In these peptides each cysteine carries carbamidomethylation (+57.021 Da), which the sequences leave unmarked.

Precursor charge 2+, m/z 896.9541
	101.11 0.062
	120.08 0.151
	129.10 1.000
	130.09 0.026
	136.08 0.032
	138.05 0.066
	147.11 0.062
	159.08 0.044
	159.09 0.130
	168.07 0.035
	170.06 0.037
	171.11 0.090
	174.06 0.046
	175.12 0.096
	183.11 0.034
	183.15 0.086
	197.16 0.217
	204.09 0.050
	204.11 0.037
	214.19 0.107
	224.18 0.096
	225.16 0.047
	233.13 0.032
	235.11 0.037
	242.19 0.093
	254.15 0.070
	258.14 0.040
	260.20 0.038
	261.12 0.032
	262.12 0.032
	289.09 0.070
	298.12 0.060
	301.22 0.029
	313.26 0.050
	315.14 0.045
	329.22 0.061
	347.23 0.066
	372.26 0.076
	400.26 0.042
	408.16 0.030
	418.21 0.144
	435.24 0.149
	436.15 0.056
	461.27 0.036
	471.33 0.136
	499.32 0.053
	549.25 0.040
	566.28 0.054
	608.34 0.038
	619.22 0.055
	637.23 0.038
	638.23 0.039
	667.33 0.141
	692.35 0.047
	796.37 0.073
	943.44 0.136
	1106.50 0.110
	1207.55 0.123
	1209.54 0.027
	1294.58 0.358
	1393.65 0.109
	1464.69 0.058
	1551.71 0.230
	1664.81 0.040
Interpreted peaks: 1294.58: y10 | 1551.71: y13 | 120.08: immonium F | 435.24: y3 | 418.21: y3-NH3 | 667.33: y5 | 471.33: a5 | 943.44: y7 | 1207.55: y9 | 1106.50: y8 | 1393.65: y11 | 214.19: a2 | 224.18: b2-H2O | 175.12: y1 | 242.19: b2 | 171.11: AV internal | 372.26: a4 | 796.37: y6 | 101.11: a1 | 329.22: b3 | 1464.69: y12 | 566.28: y4 | 499.32: b5 | 225.16: b2-NH3 | 159.08: SA internal | 400.26: b4 | 549.25: y4-NH3 | 1664.81: y14 | 258.14: SAV internal | 136.08: immonium Y | 261.12: PY internal | 233.13: PY-CO internal | 301.22: a3
Plausible peptides:
#1 KISAVSTYFETMPYR (confident, 99%)
PTMs: none; Molecular formula: C82H125N19O24S; Mass error: +4.0 ppm; Explained intensity: 54%; Cleavages seen: 13 of 14; Source protein: Serine hydroxymethyltransferase, cytosolic (for, P34898); Protein positions: 151-165; Taxon: Neurospora crassa; Order not shown by the fragments: P13-Y14

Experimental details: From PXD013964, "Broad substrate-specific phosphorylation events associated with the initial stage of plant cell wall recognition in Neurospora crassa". Derived from Neurospora crassa. Sample details: strain: FGSC 2489; genotype: wild type; medium: Vogel's salts, pre-grown on 2% sucrose; treatment: cellobiose; dose: 0.5%; time: 2 minute. The sample was digested using trypsin. Which instrument? Q Exactive.